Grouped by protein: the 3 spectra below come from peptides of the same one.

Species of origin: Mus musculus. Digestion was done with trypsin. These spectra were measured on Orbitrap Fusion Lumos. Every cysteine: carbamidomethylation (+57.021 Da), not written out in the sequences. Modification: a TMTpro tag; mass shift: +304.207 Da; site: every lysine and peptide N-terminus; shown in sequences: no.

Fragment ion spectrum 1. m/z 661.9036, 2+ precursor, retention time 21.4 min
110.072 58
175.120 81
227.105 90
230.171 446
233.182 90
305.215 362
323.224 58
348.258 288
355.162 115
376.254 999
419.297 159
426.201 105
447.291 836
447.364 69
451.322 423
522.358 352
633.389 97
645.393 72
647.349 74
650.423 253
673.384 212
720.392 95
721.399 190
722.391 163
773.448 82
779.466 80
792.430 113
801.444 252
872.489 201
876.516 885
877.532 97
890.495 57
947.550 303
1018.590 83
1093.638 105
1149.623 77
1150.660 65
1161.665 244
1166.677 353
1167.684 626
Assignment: AAPEQAK (high)
Peak identities: y1 451.32, y2 522.36, y3 650.42, y4 779.47, y5 876.52, y6 947.55, b1 376.25, b2 447.29, b4 673.38, b5 801.44, b6 872.49, y3-17 633.39, a1 348.26, a2 419.30, a4 645.39, a5 773.45, int(PE) 227.11, int(PEQ) 355.16, int(APEQ) 426.20, cleaved tag 305.22

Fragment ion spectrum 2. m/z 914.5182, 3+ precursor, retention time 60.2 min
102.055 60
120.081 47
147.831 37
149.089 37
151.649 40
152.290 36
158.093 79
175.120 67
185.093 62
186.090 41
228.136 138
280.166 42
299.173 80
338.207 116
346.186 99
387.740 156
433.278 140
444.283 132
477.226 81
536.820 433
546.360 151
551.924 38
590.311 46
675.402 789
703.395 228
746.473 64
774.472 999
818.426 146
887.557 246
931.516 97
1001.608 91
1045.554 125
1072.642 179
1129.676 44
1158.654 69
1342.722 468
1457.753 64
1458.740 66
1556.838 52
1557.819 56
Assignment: QLEVINAIVDPSLNLDLLMGNR (high)
Peak identities: y1 175.12, y3 346.19, y4 477.23, y5 590.31, y6 703.40, y7 818.43, y8 931.52, y9 1045.55, y12 1342.72, y13 1457.75, b1 433.28, b2 546.36, b3 675.40, b4 774.47, b5 887.56, b6 1001.61, b7 1072.64, y1-17 158.09, a4 746.47, int(PS) 185.09, int(NA) 186.09, int(IN) 228.14, int(INA) 299.17, imm(E) 102.06

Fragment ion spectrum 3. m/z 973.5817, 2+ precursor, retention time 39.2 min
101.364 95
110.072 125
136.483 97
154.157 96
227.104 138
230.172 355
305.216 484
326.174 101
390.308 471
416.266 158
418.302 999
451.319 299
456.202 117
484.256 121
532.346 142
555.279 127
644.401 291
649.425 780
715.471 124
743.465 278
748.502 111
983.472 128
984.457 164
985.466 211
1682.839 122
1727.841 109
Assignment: LPEVPTQEVPTK (high)
Peak identities: y1 451.32, y3 649.43, y4 748.50, b1 418.30, b3 644.40, b4 743.47, a1 390.31, a4 715.47, int(PE) 227.10, int(PEV) 326.17, int(PTQEV) 555.28, cleaved tag 305.22

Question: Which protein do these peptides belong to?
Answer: Centrosomal protein of 170 kDa protein B (Cep170b, Q80U49).